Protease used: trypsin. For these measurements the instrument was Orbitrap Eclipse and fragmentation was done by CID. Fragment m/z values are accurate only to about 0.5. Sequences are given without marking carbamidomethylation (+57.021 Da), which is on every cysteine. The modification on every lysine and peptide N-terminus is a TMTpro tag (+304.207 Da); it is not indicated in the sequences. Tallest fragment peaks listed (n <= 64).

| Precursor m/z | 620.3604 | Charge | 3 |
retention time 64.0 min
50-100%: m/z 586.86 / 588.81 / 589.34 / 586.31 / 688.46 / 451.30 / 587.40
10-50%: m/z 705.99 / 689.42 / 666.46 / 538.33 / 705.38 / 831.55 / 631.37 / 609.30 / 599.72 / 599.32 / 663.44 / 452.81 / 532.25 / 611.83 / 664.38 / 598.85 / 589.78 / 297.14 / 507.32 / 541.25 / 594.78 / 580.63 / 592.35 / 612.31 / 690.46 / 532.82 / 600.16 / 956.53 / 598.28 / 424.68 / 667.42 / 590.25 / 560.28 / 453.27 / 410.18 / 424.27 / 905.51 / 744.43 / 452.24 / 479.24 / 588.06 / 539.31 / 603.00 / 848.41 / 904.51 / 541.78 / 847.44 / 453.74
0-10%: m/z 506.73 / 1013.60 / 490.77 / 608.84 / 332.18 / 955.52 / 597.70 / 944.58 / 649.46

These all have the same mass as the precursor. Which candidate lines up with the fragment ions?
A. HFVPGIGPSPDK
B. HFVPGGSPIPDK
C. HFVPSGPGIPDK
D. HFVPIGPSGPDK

A = HFVPGIGPSPDK.

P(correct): 98%
Annotation:
451.30 y1
452.24 y1 isotope
452.81 y6++
506.73 b7++
586.31 y9++
589.34 b2
598.85 b9++
663.44 y3
688.46 b3
847.44 y5
904.51 y6
955.52 b6